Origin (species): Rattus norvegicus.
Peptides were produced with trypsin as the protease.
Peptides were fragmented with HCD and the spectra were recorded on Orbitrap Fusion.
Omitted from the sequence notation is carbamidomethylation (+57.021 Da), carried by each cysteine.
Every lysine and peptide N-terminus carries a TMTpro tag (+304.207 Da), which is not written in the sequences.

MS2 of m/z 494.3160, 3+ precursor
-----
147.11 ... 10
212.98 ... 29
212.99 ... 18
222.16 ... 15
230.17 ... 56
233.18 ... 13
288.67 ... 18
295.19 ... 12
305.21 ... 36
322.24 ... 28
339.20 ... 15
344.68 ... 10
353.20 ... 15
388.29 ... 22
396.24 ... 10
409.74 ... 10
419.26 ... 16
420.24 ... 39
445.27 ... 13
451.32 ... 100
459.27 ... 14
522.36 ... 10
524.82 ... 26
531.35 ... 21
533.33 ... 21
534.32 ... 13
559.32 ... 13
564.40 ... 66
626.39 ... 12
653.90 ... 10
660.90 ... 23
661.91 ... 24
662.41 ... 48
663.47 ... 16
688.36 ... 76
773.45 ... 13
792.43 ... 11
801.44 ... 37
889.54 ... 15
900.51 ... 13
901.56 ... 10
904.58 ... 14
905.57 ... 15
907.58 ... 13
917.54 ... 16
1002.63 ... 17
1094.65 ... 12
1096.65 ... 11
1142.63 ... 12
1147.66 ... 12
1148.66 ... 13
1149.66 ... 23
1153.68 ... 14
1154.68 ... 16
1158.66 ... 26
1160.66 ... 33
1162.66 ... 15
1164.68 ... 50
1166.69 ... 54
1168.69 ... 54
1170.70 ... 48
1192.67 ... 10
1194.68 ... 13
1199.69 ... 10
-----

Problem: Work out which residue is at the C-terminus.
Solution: Lysine, K.

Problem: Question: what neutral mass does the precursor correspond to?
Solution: 1479.926 Da. Working: subtract the proton mass 1.00728 from the m/z, then multiply by 3.

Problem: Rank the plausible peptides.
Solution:
* DRELVLK	0.98

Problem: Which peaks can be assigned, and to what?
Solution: 451.32: y1; 688.36: b3-17; 564.40: y2; 420.24: b1; 801.44: b4-17; 305.21: tag ion; 531.35: y6^2+; 288.67: b2^2+; 663.47: y3; 917.54: b5; 889.54: a5; 353.20: b3^2+; 459.27: b5^2+; 900.51: b5-17; 559.32: b2-17; 409.74: b4^2+; 344.68: b3-17^2+

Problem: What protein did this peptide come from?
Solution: RILP-like protein 1 (Rilpl1, D3ZUQ0), residues 181 to 187.

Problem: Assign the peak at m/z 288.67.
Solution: m/z 288.67 is labelled b2^2+, which refers to the first 2 residues (DR), charge 2+.

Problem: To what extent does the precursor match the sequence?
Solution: m/z (calc) = 494.3163; error = -0.6 ppm.

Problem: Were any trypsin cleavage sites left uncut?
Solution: 1 in total, after R2.